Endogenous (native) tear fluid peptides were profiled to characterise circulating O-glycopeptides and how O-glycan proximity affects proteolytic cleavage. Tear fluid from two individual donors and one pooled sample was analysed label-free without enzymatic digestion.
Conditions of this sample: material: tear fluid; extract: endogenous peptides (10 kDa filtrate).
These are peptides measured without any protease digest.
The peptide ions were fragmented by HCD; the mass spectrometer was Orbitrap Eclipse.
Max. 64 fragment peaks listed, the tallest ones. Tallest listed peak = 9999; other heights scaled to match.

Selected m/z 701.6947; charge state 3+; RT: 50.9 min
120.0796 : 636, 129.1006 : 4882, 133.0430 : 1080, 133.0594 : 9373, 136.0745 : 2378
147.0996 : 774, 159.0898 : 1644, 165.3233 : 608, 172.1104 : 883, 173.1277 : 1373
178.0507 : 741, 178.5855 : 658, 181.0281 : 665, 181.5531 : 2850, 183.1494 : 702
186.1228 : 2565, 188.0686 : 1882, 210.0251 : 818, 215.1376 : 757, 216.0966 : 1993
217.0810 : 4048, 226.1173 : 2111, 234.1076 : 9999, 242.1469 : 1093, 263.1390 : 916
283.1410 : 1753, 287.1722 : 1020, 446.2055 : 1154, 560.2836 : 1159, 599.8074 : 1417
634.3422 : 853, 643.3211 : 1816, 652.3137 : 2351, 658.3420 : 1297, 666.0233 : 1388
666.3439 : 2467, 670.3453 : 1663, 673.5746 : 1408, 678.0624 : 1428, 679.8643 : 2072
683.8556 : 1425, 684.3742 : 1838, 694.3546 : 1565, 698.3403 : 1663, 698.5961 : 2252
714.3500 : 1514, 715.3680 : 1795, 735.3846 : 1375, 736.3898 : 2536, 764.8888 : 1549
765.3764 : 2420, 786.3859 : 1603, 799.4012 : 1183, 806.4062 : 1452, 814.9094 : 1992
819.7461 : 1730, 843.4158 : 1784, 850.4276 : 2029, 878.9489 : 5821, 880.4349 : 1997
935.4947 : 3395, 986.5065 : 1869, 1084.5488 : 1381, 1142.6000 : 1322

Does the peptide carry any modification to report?
None to report.

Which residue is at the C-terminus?
That is asparagine (N).

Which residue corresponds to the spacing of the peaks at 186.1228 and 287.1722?
Observed difference: 101.0494. Matching residue: threonine (T). Residue mass: 101.0477.

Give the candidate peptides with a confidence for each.
GKTTYEKYLGPQYVAGITN
Estimated confidence: confident

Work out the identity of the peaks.
234.1076 (y2), 133.0594 (y1), 878.9489 (b16 2+), 217.0810 (y2-NH3), 935.4947 (b17 2+), 186.1228 (b2), 765.3764 (b13 2+), 136.0745 (imm Y), 226.1173 (int PQ), 850.4276 (b15 2+), 216.0966 (y2-H2O), 814.9094 (b14 2+), 283.1410 (int GPQ), 806.4062 (b14-NH3 2+), 683.8556 (b12 2+), 1084.5488 (b9), 242.1469 (int AGI), 287.1722 (b3), 263.1390 (int YV), 215.1376 (int IT)